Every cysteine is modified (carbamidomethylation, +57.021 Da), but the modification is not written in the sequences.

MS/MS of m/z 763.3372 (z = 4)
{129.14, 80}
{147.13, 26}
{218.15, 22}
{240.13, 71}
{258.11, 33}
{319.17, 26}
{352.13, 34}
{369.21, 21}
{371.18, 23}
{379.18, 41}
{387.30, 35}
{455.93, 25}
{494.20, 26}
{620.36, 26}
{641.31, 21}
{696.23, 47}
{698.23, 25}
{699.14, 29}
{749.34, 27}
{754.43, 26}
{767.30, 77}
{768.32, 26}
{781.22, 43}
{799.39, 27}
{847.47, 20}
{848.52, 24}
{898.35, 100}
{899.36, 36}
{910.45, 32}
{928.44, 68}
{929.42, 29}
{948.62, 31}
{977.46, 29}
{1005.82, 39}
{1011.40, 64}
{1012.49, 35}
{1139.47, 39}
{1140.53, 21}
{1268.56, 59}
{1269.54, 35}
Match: TLHCEGTEINSDDEQESKEVEETATAK
Match probability: 99%
Alternatives: nothing close
Modifications: only the fixed ones
Molecular formula: C122H196N34O55S
Theoretical neutral mass: 3049.3306 Da
Mass error: -3.6 ppm
Share of listed intensity explained: 41%
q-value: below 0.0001
From protein: Condensin complex subunit 3 (NCAPG, Q9BPX3)
Taxon: Homo sapiens
Neutral mass: 3049.320 Da
Order not fixed by the main ion series: T1-H3, C4-E5, S11-D12, D13-K18, E22-A24
Peak annotations: 129.14 -> y1-H2O+, 147.13 -> y1+, 218.15 -> y2+, 319.17 -> y3+, 352.13 -> b3+, 494.20 -> b4-H2O+, 620.36 -> y6+, 641.31 -> b5+, 698.23 -> b6+, 749.34 -> y7+, 799.39 -> b7+, 847.47 -> y15++, 848.52 -> y8+, 910.45 -> b8-H2O+, 928.44 -> b8+, 929.42 -> b8+ M+1, 948.62 -> y17++, 977.46 -> y9+, 1005.82 -> y18++

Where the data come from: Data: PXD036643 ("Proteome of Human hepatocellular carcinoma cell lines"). Origin (species): Homo sapiens. Recorded for this sample: run type: fraction series; strain: HCCLM3; material: cultured cells; health: hepatocellular carcinoma; medium: DMEM with 10% fetal bovine serum; extract: whole-cell lysate tryptic peptides, high-pH reversed-phase fractionated; fraction: 1. The proteins were cleaved with trypsin. Measured on Q Exactive HF (HCD). MS2 resolution: low (0.5 m/z tolerance).